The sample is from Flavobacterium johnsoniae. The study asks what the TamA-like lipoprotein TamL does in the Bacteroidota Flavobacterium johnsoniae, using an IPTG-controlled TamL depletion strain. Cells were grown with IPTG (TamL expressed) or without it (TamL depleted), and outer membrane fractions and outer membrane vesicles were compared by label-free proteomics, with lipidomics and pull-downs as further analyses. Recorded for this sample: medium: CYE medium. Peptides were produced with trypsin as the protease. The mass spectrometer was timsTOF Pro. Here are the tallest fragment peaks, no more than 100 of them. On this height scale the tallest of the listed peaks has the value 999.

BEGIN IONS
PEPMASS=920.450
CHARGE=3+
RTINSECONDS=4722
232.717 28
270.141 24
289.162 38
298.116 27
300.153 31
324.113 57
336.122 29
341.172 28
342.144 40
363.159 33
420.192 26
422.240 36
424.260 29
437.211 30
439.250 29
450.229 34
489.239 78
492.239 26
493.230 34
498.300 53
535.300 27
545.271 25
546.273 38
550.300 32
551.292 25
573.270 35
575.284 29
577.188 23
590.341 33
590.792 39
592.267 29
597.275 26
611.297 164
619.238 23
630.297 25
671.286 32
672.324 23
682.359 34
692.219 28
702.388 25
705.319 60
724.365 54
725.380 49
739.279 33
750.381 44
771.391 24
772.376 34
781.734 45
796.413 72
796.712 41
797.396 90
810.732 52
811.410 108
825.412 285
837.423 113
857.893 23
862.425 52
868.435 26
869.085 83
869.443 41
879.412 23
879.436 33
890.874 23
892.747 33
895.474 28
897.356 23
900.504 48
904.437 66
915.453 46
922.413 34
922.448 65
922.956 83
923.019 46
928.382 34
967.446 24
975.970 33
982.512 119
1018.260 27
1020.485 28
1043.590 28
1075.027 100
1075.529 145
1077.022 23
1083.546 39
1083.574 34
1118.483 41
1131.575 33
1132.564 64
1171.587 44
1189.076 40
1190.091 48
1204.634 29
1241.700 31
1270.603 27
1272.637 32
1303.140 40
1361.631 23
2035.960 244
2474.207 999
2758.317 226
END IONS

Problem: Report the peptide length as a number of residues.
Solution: It contains 24 residues.

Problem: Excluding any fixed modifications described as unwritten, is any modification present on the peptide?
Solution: No modifications to list.

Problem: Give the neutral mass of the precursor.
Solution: With 1.00728 as the proton mass, (m/z − 1.00728) × 3 = 2758.328 Da.

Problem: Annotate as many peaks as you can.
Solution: 2474.207 y_21; 2035.960 y_17; 611.297 b_6; 1075.529 y_18(2+) 13C; 811.410 b_8; 1075.027 y_18(2+); 489.239 y_4; 1171.587 b_21(2+); 1189.076 y_20(2+); 590.792 y_10(2+); 289.162 y_2; 772.376 y_13(2+); 879.436 y_7; 1131.575 y_19(2+)

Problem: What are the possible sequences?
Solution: GVEPDLLSNYQVYTGMIFKDAENR
ID confidence: 0.98

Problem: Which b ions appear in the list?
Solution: b6, b8 and b21.

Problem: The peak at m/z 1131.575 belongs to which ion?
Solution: m/z 1131.575 is y_19(2+): the last 19 residues (LLSNYQVYTGMIFKDAENR), charge 2+.

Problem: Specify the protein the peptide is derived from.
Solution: Type IX secretion system membrane protein, PorP/SprF family (SAMN05444388_108157, A0A1M5RI41), residues 217 to 240.

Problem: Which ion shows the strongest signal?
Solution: The ion at m/z 2474.207 is y_21, corresponding to the last 21 residues (PDLLSNYQVYTGMIFKDAENR), charge 1+.